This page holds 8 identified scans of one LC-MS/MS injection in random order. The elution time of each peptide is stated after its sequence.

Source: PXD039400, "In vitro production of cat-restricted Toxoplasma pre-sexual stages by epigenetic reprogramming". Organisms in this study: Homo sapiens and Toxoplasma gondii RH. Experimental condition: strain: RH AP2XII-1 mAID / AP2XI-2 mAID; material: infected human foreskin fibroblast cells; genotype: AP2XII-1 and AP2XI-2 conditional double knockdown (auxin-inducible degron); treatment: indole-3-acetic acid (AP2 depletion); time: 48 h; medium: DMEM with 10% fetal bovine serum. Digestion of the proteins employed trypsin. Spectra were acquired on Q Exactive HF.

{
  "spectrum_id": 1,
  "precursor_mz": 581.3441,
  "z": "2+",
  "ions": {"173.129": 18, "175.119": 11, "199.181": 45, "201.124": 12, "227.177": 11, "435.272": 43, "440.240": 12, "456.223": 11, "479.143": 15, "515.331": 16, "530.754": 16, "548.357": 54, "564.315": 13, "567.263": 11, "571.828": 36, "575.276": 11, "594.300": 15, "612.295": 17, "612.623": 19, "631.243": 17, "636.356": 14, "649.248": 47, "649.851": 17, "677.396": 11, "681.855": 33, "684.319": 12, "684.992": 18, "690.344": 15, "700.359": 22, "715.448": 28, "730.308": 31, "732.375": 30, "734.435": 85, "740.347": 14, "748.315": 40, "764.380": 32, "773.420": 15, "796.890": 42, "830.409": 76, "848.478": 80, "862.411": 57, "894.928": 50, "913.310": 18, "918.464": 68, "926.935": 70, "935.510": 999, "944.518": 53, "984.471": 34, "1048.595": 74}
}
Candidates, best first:
  LISNWIFLR - confident, 99%
Matched peaks:
y1: 175.119
y3: 435.272
y4: 548.357
y5: 734.435
y6: 848.478
y7: 935.510
y8: 1048.595
b2: 227.177
a2: 199.181
internal-IS-CO: 173.129
internal-IS: 201.124
Likely also present: DM(+15.99)TDLGVVSLEMETHQIFHLM(+15.99)HQR (5+, m/z 580.68): y3 440.240, b4 479.143, b6 649.248, y5 700.359, b7 748.315
Elution time: 235.6 minutes

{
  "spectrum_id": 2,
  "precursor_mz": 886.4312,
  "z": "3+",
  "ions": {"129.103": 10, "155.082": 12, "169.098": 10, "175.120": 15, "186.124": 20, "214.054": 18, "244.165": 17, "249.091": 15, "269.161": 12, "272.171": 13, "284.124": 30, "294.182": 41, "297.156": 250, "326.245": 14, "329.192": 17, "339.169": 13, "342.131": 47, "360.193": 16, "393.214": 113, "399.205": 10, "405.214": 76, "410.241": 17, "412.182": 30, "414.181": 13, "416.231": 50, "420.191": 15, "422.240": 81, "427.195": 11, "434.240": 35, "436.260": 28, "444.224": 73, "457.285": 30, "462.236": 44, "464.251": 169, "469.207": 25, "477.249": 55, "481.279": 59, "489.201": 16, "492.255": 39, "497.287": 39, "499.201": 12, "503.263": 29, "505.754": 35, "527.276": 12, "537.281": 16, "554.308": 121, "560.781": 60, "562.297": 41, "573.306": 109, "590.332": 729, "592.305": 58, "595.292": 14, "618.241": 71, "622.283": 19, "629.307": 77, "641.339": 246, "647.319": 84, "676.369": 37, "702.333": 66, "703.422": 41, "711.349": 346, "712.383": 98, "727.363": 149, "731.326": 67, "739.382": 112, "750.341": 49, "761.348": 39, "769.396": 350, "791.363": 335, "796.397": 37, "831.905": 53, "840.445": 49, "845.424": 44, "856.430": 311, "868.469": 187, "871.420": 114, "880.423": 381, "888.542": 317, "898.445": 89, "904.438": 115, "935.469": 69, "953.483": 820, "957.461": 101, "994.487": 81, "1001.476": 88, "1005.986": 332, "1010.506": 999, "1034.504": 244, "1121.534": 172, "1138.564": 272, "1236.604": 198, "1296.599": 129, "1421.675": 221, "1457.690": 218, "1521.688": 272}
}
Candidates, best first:
  GFSGLQGPPGPPGSPGEQGPSGASGPAGPR - confident, 99%
Matched peaks:
y1: 175.120
y2: 272.171
y3: 329.192
y5: 497.287
y6: 554.308
y7: 641.339
y8: 712.383
y9: 769.396
y10: 856.430
y11: 953.483
y11++: 477.249
y12: 1010.506
y12++: 505.754
y13: 1138.564
y16: 1421.675
y16++: 711.349
y19++: 831.905
y20++: 880.423
y22++: 957.461
y23++: 1005.986
y24++: 1034.504
b5: 462.236
b7: 647.319
b10: 898.445
b14: 1236.604
y6-NH3: 537.281
y11-H2O: 935.469
y13-NH3: 1121.534
y13-H2O++: 560.781
y16-H2O++: 702.333
y20-H2O++: 871.420
b5-H2O: 444.224
b7-H2O: 629.307
a5: 434.240
internal-GP: 155.082
internal-PA: 169.098
internal-PGE: 284.124
internal-PPGS: 339.169
internal-FSGL: 405.214
internal-PGEQ: 412.182
internal-PGEQG: 469.207
internal-PPGPPG: 503.263
Elution time: 79.9 minutes

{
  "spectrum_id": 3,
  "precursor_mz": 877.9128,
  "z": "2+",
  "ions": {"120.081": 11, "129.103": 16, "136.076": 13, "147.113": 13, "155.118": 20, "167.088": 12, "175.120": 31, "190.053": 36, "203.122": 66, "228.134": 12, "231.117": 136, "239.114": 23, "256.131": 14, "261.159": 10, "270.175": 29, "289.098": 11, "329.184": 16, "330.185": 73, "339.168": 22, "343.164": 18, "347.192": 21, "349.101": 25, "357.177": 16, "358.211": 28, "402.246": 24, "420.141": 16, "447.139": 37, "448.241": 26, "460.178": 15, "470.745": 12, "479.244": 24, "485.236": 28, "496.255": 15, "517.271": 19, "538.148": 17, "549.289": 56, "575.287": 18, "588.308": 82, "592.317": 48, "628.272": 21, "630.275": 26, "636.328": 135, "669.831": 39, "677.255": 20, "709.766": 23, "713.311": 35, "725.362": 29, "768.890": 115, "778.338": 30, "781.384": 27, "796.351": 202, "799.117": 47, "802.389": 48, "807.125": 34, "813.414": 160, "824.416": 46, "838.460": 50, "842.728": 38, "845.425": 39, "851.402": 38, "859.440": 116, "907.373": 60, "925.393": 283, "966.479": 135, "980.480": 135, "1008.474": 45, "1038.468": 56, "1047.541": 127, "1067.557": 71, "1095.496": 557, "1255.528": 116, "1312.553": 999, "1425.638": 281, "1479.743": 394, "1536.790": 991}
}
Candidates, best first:
  VMVLGC(+57.02)GLEC(+57.02)STTEAK - confident, 99%
Matched peaks:
y1: 147.113
y3: 347.192
y4: 448.241
y5: 549.289
y6: 636.328
y7: 796.351
y8: 925.393
y9: 1038.468
y10: 1095.496
y11: 1255.528
y11++: 628.272
y12: 1312.553
y13: 1425.638
b2: 231.117
b3: 330.185
y1-H2O: 129.103
y3-H2O: 329.184
y7-H2O: 778.338
y8-H2O: 907.373
a2: 203.122
Elution time: 94.0 minutes

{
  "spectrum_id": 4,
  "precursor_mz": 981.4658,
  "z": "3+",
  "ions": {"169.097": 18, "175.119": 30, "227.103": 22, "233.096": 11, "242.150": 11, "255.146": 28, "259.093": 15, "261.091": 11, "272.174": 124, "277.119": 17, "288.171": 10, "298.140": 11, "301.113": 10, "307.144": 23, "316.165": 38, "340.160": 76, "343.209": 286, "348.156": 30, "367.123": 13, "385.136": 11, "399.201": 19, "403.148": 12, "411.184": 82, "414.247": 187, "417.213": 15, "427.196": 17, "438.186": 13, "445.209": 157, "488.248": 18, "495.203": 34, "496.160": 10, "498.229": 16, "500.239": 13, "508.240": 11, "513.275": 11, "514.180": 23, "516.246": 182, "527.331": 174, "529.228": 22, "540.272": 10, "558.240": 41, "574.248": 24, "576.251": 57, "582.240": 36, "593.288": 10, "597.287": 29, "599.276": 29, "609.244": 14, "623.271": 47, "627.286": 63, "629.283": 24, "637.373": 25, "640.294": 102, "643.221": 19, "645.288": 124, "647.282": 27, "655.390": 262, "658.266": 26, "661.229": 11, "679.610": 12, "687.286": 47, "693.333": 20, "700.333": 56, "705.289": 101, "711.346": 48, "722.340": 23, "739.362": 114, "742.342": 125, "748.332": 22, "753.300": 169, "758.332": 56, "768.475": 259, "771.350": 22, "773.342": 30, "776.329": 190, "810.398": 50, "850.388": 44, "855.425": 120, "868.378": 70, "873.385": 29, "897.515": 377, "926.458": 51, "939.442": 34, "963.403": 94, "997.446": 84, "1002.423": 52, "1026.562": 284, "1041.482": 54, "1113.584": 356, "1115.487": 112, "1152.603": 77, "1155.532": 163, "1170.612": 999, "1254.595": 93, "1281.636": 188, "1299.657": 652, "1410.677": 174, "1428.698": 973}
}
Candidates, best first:
  EMPAFEAPEIADNVEEGSEELQIAAPR - confident, 99%
Matched peaks:
y1: 175.119
y2: 272.174
y3: 343.209
y4: 414.247
y5: 527.331
y6: 655.390
y7: 768.475
y8: 897.515
y9: 1026.562
y10: 1113.584
y11: 1170.612
y12: 1299.657
y13: 1428.698
b2: 261.091
b5: 576.251
b6: 705.289
b7: 776.329
b8: 873.385
b9: 1002.423
y2-NH3: 255.146
y11-H2O: 1152.603
y12-H2O: 1281.636
y13-H2O: 1410.677
b5-H2O: 558.240
b6-H2O: 687.286
a2: 233.096
a7: 748.332
internal-PA: 169.097
internal-PE: 227.103
internal-LQ: 242.150
internal-EE: 259.093
internal-FE: 277.119
internal-EAP: 298.140
internal-ADN: 301.113
internal-PAF: 316.165
internal-AFE: 348.156
internal-EEGS: 403.148
internal-PAFE: 445.209
internal-EELQ: 500.239
internal-PAFEA: 516.246
internal-PEIADN: 640.294
Elution time: 242.1 minutes

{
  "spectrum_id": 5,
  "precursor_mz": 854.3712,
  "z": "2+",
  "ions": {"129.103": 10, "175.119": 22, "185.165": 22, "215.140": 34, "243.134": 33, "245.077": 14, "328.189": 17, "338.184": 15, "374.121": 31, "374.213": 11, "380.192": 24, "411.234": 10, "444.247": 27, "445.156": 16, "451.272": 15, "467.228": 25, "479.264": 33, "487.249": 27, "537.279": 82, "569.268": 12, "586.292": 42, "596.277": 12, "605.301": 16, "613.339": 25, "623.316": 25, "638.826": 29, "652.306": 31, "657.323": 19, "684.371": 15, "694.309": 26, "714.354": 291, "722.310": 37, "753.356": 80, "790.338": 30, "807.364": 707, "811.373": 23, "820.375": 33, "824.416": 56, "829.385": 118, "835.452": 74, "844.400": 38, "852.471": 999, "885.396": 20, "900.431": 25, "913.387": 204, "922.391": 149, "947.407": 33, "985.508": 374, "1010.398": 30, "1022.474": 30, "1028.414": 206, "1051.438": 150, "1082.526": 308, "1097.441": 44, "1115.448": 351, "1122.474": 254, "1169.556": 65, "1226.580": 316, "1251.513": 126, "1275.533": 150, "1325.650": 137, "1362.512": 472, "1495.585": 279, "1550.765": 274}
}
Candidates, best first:
  VIDEEAEDPNEEYR - confident, 99%
Matched peaks:
y1: 175.119
y2: 338.184
y3: 467.228
y4: 596.277
y6: 807.364
y7: 922.391
y8: 1051.438
y9: 1122.474
y10: 1251.513
y12: 1495.585
b3: 328.189
y6-NH3: 790.338
a2: 185.165
internal-DEE: 374.121
internal-DEEA: 445.156
Elution time: 50.8 minutes

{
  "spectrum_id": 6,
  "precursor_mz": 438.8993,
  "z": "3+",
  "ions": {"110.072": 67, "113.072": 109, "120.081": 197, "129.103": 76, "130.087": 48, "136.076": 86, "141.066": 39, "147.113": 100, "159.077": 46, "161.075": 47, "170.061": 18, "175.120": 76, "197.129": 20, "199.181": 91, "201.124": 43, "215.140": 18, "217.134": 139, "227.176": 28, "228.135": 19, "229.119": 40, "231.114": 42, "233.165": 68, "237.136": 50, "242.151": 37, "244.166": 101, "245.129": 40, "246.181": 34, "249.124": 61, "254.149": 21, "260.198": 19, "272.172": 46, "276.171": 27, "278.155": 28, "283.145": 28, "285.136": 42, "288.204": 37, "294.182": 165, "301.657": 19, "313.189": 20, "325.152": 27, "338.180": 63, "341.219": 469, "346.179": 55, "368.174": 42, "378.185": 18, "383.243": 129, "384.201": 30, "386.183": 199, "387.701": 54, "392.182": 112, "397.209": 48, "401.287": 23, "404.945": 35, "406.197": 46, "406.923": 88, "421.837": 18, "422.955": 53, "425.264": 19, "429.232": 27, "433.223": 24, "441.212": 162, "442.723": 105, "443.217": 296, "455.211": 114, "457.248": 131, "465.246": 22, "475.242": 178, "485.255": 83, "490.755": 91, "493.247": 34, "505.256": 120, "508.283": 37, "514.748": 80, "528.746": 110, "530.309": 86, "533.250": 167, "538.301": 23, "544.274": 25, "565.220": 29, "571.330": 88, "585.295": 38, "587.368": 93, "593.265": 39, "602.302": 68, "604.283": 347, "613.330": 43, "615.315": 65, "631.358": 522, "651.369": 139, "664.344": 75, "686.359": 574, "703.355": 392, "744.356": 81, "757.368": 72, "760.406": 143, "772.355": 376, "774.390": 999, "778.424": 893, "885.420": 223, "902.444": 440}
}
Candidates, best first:
  GELLQAVEHYR - confident, 99%
Matched peaks:
y1: 175.120
y2: 338.180
y3: 475.242
y4: 604.283
y5: 703.355
y6: 774.390
y6++: 387.701
y7: 902.444
y6-NH3: 757.368
y7-NH3: 885.420
y7-H2O++: 442.723
y7-NH3++: 443.217
a2: 159.077
prec-NH3+++: 433.223
internal-LQA: 313.189
imm H: 110.072
imm Y: 136.076
Elution time: 95.6 minutes

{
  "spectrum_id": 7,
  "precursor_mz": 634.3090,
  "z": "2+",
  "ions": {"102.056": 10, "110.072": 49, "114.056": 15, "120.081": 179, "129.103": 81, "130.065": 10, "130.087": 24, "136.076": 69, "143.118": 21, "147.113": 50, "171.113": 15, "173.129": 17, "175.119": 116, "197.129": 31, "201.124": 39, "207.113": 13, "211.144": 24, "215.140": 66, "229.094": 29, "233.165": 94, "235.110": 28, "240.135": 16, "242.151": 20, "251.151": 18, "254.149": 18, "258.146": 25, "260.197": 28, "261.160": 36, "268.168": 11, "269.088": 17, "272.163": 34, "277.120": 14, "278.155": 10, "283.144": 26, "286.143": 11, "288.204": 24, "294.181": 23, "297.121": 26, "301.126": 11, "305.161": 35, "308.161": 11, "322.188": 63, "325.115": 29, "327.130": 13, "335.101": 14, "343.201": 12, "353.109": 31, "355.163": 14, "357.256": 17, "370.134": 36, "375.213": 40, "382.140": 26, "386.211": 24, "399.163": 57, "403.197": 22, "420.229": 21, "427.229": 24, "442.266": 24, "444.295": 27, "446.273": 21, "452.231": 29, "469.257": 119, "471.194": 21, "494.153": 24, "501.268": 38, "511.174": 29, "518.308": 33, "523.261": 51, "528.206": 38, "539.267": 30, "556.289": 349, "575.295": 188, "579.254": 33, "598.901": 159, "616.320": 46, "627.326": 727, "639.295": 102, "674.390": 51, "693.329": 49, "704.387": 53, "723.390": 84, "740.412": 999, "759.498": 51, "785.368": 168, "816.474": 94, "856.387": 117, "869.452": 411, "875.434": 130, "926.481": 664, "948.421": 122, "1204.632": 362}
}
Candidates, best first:
  (+42.01)-ANNGELASFFR - confident, 99%
Matched peaks:
y1: 175.119
y2: 322.188
y3: 469.257
y4: 556.289
y5: 627.326
y6: 740.412
y7: 869.452
y8: 926.481
b1: 114.056
b4: 399.163
b5: 528.206
y2-NH3: 305.161
y3-NH3: 452.231
y4-NH3: 539.267
y6-NH3: 723.390
b3-NH3: 325.115
b4-NH3: 382.140
internal-SF-CO: 207.113
internal-NN: 229.094
internal-SF: 235.110
internal-LAS-H2O: 254.149
internal-LAS: 272.163
imm E: 102.056
imm F: 120.081
Elution time: 188.9 minutes

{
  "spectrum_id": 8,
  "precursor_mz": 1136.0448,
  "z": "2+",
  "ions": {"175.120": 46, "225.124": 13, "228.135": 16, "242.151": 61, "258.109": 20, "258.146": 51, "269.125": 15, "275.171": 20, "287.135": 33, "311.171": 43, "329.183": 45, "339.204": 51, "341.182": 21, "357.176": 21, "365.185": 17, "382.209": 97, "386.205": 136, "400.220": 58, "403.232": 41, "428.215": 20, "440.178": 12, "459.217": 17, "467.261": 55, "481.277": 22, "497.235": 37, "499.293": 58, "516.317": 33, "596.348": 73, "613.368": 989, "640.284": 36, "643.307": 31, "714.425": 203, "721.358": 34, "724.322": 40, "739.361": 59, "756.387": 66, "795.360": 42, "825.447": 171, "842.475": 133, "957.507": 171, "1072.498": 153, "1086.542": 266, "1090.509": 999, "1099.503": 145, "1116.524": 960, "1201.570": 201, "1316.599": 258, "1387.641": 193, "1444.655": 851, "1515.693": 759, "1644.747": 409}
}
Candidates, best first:
  IQSAVQEAGADDEDQTPLQQK - confident, 99%
Matched peaks:
y2: 275.171
y3: 403.232
y4: 516.317
y5: 613.368
y6: 714.425
y7: 842.475
y8: 957.507
y9: 1086.542
y10: 1201.570
y11: 1316.599
y12: 1387.641
y13: 1444.655
y14: 1515.693
y15: 1644.747
b2: 242.151
b3: 329.183
b4: 400.220
b5: 499.293
b7: 756.387
y2-NH3: 258.146
y3-NH3: 386.205
y5-NH3: 596.348
y7-NH3: 825.447
b2-NH3: 225.124
b3-H2O: 311.171
b4-H2O: 382.209
b5-H2O: 481.277
b7-NH3: 739.361
internal-VQ: 228.135
internal-QE: 258.109
internal-QSA-H2O: 269.125
internal-QSA: 287.135
internal-PLQ: 339.204
internal-VQE: 357.176
internal-AVQE: 428.215
internal-PLQQ: 467.261
Elution time: 54.8 minutes